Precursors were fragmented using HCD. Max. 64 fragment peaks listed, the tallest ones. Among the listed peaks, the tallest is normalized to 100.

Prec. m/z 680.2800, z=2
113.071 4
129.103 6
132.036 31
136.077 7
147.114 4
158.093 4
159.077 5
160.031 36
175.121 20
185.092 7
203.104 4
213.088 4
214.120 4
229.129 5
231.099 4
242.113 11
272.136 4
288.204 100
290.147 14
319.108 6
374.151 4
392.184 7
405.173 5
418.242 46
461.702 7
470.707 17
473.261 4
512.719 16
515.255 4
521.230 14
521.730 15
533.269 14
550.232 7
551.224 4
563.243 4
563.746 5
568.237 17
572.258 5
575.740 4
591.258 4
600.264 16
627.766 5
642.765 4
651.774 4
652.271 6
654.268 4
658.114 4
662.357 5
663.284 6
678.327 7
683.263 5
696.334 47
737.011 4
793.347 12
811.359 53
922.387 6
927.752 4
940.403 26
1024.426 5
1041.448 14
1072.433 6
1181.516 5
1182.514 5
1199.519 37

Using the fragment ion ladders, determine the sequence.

The precursor at m/z 680.2800 with charge 2+ has a neutral mass of 1358.545 Da.

y-ion series, C-terminus onward, starting at 19.018 (water plus a proton):
y1 147.114: +128.096 = K
y3 418.242: +271.128 = possibly D + R (order not shown)
y4 533.269: +115.027 = D
y5 696.334: +163.065 = Y
y6 811.359: +115.025 = D
y7 940.403: +129.044 = E
y8 1041.448: +101.045 = T
y10 1199.519: +158.071 = possibly A + S, or G + T (order not shown)
From the final y ion to the whole peptide (MH+): 160.03 = C(+57.02)

So far the sequence reads C(+57.02)[158.071 Da]TEDYD[271.128 Da]K, with masses in place of the unread parts.

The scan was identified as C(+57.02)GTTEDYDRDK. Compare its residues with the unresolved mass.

GT accounts for the 158.071 gap (calc. 158.069).
RD accounts for the 271.128 gap (calc. 271.128).
The peptide's calculated mass is 1358.541 Da.

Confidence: very high, 99%
Fragment assignments: 129.103 (y1-H2O) | 136.077 (Y immonium) | 147.114 (y1) | 159.077 (internal GT) | 185.092 (internal TT-H2O) | 203.104 (internal TT) | 213.088 (internal TE-H2O) | 231.099 (internal TE) | 272.136 (internal DR) | 319.108 (b3) | 418.242 (y3) | 461.702 (y7-H2O++) | 470.707 (y7++) | 512.719 (y8-NH3++) | 515.255 (y4-H2O) | 521.230 (y8++) | 521.730 (y8++ M+1) | 533.269 (y4) | 563.243 (y9-NH3++) | 563.746 (y9-NH3++ M+1) | 591.258 (y10-H2O++) | 600.264 (y10++) | 678.327 (y5-H2O) | 696.334 (y5) | 793.347 (y6-H2O) | 811.359 (y6) | 922.387 (y7-H2O) | 940.403 (y7) | 1024.426 (y8-NH3) | 1041.448 (y8) | 1181.516 (y10-H2O) | 1182.514 (y10-H2O M+1) | 1199.519 (y10)